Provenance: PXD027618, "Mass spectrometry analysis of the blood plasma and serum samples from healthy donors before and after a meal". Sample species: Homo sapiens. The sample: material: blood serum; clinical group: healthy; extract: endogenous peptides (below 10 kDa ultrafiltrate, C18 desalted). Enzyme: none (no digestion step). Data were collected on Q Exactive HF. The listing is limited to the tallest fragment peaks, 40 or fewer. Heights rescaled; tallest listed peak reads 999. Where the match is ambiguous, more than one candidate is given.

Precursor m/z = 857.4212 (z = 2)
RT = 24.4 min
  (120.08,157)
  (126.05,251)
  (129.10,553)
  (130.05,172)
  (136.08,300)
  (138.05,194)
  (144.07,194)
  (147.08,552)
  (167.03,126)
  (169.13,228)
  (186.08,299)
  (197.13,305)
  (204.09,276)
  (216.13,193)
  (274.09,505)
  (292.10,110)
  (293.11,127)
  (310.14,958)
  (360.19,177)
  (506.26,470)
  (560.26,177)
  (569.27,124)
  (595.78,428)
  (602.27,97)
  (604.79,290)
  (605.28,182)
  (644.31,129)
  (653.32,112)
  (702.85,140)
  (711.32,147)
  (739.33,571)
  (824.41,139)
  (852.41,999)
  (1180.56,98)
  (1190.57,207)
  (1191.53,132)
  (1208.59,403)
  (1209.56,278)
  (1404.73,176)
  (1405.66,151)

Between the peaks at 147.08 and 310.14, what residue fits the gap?
Gap: 163.06 | Match: tyrosine (Y) | Residue mass: 163.06

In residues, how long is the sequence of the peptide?
15 amino acid residues.

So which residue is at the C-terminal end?
Glutamine (Q).

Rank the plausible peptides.
* [Gln->pyro-Glu]-QQQPHHIPTSAPVYQ, 99%

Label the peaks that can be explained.
130.05 y_1-NH3, 136.08 Imm-Y, 147.08 y_1, 169.13 PV-CO internal, 197.13 PV internal, 293.11 y_2-NH3, 310.14 y_2, 360.19 PVY internal, 506.26 y_4, 569.27 b_10(2+), 595.78 b_11-H2O(2+), 602.27 b_5, 604.79 b_11(2+), 644.31 b_12-H2O(2+), 653.32 b_12(2+), 702.85 b_13(2+), 739.33 b_6, 852.41 b_7, 1190.57 b_11-H2O, 1208.59 b_11

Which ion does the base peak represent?
m/z 852.41 is b_7: the first 7 residues (QQQPHHI), charge 1+.

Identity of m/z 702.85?
The peak at m/z 702.85 belongs to b_13(2+), i.e. the first 13 residues (QQQPHHIPTSAPV), charge 2+.

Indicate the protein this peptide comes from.
LIM and SH3 domain protein 1 (LASP1, Q14847), residues 158 to 172.

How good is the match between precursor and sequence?
Computed m/z 857.4208, giving +0.5 ppm error.